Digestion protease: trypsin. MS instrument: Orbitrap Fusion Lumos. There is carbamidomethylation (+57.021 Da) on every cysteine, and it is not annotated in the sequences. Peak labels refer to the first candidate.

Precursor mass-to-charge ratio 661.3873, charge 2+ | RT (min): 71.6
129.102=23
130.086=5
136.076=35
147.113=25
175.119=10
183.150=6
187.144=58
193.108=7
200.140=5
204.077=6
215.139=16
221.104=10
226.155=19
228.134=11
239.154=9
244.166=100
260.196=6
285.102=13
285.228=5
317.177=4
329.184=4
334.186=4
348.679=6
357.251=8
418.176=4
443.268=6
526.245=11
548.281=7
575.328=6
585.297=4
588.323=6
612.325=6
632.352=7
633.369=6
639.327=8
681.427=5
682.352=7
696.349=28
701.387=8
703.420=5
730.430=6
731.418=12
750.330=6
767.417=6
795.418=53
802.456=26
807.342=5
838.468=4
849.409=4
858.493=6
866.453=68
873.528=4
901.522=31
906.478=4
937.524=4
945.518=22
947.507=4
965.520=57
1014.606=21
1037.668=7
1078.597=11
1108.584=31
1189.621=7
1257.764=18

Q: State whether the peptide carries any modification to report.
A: Yes, this peptide has oxidation on M2.

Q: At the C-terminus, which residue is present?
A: Lysine (K).

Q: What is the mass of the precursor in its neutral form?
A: The m/z less the proton mass (1.00728), all multiplied by 2, is 1320.760 Da.

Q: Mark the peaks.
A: y1 +K 147.113 | y2 +P 244.166 | y3 +I 357.251 | y10 1037.668 | b2 +HM(ox) 285.102 | b4 +LQ 526.245 | b5 +L 639.327 | b6 +G 696.349 | b6^2 348.679 | b7 +V 795.418 | b8 +A 866.453 | b9 +V 965.520 | b10 +I 1078.597 | y1-H2O 129.102 | y1-NH3 130.086 | y2-H2O 226.155 | b2-CH4SO 221.104 | b3-CH4SO 334.186 | b5-CH4SO 575.328 | b6-CH4SO 632.352 | b7-CH4SO 731.418 | b8-CH4SO 802.456 | b9-CH4SO 901.522 | b9-H2O 947.507 | b10-CH4SO 1014.606 | a9 937.524 | GVA internal 228.134

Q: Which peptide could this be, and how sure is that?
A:
1. HM(ox)LQLGVAVIPK 0.99